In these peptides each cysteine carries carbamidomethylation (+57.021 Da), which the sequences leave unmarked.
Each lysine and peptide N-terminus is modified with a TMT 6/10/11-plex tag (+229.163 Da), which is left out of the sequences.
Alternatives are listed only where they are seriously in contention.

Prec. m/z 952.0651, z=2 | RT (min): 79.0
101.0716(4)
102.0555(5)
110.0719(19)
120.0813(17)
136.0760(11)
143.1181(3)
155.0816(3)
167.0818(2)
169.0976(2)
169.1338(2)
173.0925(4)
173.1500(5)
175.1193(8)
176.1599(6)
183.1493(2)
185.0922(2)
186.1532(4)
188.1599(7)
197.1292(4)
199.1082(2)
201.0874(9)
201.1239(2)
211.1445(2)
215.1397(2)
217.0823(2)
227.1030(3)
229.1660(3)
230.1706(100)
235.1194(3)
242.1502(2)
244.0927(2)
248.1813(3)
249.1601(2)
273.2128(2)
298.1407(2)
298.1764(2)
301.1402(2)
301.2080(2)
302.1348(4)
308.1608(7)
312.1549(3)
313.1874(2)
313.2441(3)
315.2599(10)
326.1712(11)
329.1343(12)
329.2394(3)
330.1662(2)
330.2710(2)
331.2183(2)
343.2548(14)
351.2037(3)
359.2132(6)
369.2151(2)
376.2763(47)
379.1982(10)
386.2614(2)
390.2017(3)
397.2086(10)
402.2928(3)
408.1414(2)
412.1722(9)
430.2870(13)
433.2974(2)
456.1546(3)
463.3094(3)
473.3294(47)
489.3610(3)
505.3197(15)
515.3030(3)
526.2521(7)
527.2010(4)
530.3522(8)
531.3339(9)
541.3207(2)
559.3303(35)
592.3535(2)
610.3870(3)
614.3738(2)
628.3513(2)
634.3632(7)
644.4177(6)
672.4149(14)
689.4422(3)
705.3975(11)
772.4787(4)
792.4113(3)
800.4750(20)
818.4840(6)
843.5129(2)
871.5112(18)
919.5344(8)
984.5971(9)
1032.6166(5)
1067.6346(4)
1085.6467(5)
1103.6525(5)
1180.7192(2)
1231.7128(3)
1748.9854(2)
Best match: LSEIQALTLAEEK - 99%
Modifications: only the fixed ones
Chemical formula: C79[13C]8H149N17[15N]2O27
Cleavages seen: 12 of 12
Source protein: Protein arginine methyltransferase NDUFAF7, mitochondrial (Ndufaf7, Q9CWG8)
Position in protein: 156-168
Taxon: Mus musculus
Observed mass: 1902.116 Da
Peak labels: 101.0716 (Imm-Q), 102.0555 (Imm-E), 230.1706 (intact tag), 312.1549 (int(SEI-H2O)), 313.1874 (int(IQA)), 315.2599 (a1), 330.1662 (int(SEI)), 343.2548 (b1), 376.2763 (y1), 402.2928 (a2), 430.2870 (b2), 505.3197 (y2), 531.3339 (a3), 541.3207 (b3-H2O), 559.3303 (b3), 634.3632 (y3), 644.4177 (a4), 672.4149 (b4), 705.3975 (y4), 772.4787 (a5), 800.4750 (b5), 818.4840 (y5), 843.5129 (a6), 871.5112 (b6), 919.5344 (y6), 984.5971 (b7), 1032.6166 (y7), 1067.6346 (b8-H2O), 1085.6467 (b8), 1103.6525 (y8), 1180.7192 (b9-H2O), 1231.7128 (y9)

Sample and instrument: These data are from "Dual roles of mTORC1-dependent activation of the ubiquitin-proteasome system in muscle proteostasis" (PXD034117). The sample analysed here came from Mus musculus. Conditions of this sample: material: skeletal muscle. The protease used was trypsin. The instrument used was Q Exactive HF.